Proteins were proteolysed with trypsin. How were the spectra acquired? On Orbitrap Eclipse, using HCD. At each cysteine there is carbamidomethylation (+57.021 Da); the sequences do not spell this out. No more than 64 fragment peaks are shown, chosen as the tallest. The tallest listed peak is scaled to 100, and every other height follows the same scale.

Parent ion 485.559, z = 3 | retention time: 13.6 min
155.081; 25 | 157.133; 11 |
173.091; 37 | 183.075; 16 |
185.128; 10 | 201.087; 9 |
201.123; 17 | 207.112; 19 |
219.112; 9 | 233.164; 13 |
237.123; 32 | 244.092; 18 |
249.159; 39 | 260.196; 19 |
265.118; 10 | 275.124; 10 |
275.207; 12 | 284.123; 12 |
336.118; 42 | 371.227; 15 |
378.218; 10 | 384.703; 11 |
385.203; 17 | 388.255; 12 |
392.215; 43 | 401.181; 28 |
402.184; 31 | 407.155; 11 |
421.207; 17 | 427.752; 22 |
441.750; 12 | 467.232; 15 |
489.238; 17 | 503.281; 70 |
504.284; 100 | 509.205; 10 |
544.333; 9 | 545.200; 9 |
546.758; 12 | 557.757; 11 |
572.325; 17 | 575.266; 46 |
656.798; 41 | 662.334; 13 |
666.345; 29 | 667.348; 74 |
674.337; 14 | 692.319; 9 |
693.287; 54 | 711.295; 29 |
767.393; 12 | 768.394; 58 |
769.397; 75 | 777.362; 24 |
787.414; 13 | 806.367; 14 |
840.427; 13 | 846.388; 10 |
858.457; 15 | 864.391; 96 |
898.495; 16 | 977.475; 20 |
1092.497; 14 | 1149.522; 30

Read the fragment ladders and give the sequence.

The precursor appears at m/z 485.559 with charge 3+; its neutral mass is 1453.655 Da.

y series, read from the C-terminus, beginning at water plus a proton (19.018):
y2 275.207: +256.189 = perhaps K + K
y? 662.334: +387.127 = a stretch of undetermined residues
y? 777.362: +115.028 = D
y? 864.391: +87.029 = S
y? 977.475: +113.084 = L/I
y? 1092.497: +115.022 = D
y? 1149.522: +57.025 = G
From the last y ion up to MH+: 305.14 = a stretch of undetermined residues

These steps get as far as {305.14}GDLSD{387.127}{256.189}, leaving the gaps open. Any L could be I.

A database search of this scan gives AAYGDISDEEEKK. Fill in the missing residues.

The gap of 305.14 is AAY, calculated 305.138.
The gap of 387.127 is EEE, calculated 387.128.
The gap of 256.189 is KK, calculated 256.190.
Its calculated mass is 1453.657 Da, and the precursor gives 1453.655.

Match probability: 99%
Assigned peaks:
m/z 864.391: y7+
m/z 575.266: y10++
m/z 336.118: int. YGD
m/z 656.798: y11++
m/z 1149.522: y10+
m/z 777.362: y6+
m/z 977.475: y8+
m/z 489.238: y8++
m/z 1092.497: y9+
m/z 662.334: y5+
m/z 546.758: y9++
m/z 275.207: y2+
m/z 407.155: int. AYGD
m/z 846.388: y7-H2O+
m/z 692.319: y12++